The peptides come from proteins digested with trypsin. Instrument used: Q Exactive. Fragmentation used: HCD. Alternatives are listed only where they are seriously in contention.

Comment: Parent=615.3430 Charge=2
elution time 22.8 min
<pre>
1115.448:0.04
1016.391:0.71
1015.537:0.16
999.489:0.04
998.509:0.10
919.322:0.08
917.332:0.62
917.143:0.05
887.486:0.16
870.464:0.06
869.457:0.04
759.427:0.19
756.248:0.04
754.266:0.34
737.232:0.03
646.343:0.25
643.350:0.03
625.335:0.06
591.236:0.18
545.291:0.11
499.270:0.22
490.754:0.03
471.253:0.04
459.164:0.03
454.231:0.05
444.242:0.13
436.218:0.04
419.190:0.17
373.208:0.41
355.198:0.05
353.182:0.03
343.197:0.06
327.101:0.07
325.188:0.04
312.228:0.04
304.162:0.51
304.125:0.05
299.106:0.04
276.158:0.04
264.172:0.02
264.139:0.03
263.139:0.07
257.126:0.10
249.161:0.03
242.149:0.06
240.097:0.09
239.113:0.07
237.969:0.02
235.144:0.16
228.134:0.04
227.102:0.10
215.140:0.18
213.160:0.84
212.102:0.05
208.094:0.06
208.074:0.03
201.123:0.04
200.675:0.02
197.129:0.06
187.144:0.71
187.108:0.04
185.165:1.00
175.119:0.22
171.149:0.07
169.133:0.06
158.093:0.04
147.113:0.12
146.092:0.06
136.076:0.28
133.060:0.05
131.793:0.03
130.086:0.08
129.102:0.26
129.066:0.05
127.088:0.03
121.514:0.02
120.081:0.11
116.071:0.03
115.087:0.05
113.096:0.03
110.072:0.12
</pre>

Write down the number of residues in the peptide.
11 residues.

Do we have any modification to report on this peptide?
No reportable modification.

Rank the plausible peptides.
TLQQLTTAPEK, probability 0.99

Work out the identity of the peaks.
ion	m/z
y1	147.113
y2	276.158
y3	373.208
y4	444.242
y5	545.291
y6	646.343
y7	759.427
y8	887.486
y9	1015.537
b2	215.140
b3	343.197
b4	471.253
y1-H2O	129.102
y1-NH3	130.086
y3-H2O	355.198
y8-H2O	869.457
y8-NH3	870.464
y9-NH3	998.509
y9-H2O^2+	499.270
b2-H2O	197.129
b3-H2O	325.188
b4-NH3	454.231
a2	187.144

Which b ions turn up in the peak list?
b2, b3 and b4.

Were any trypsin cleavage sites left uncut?
No site was missed.